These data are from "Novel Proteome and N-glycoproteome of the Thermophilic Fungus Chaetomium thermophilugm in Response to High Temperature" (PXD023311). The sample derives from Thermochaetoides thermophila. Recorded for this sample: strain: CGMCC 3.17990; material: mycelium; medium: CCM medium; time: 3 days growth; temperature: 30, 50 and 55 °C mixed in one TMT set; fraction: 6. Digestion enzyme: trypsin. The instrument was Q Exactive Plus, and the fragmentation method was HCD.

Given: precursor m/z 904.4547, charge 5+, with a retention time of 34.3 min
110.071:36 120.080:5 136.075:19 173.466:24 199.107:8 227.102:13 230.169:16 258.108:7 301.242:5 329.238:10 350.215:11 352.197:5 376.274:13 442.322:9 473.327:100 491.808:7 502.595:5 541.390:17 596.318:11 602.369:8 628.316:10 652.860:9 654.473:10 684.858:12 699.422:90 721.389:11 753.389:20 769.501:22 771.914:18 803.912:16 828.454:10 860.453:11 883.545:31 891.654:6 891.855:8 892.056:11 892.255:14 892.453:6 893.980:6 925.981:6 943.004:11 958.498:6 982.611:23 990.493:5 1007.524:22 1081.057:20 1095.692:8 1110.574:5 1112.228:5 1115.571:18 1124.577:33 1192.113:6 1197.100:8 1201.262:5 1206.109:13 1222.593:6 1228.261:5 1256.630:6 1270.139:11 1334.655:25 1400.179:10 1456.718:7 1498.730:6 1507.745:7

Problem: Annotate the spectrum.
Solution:
immonium H: 110.071
immonium F: 120.080
immonium Y: 136.075
int. PE-CO: 199.107
int. PE: 227.102
intact tag: 230.169
int. QE: 258.108
a1: 301.242
b1: 329.238
y4++: 350.215
int. ITH: 352.197
y1: 376.274
b2: 442.322
y2: 473.327
y11+++: 502.595
b3: 541.390
y9-CH4SO++: 596.318
y3: 602.369
y9++: 628.316
y10-CH4SO++: 652.860
b4: 654.473
y10++: 684.858
y4: 699.422
y11-CH4SO++: 721.389
y11++: 753.389
b5: 769.501
y12-CH4SO++: 771.914
y12++: 803.912
y13-CH4SO++: 828.454
y13++: 860.453
b6: 883.545
parent-CH4SO^5: 891.654
parent-CH4SO^5 isotope: 891.855
parent-CH4SO^5 2nd isotope: 892.056
parent-CH4SO^5 3rd isotope: 892.255
y14-CH4SO++: 893.980
y14++: 925.981
b14++: 943.004
y15-CH4SO++: 958.498
b7: 982.611
y15++: 990.493
b15++: 1007.524
b16++: 1081.057
b8: 1095.692
b26+++: 1112.228
b17-H2O++: 1115.571
b17++: 1124.577
b18-H2O++: 1197.100
b18++: 1206.109
b29+++: 1228.261
b19++: 1270.139
b20++: 1334.655
b21++: 1400.179
b22++: 1456.718
b23-NH3++: 1498.730

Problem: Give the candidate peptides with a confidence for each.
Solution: {"(+229.16)-VLVLDNVIQC(+57.02)TERDEFSYQEMITHLAM(+15.99)NSHPEPK(+229.16)": "99%"}

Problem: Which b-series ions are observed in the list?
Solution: b1, b2, b3, b4, b5, b6, b7, b8, b14, b15, b16, b17, b18, b19, b20, b21, b22, b26 and b29.

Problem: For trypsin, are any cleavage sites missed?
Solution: 1, namely after R13.

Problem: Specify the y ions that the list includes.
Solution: y1, y2, y3, y4, y9, y10, y11, y12, y13, y14 and y15.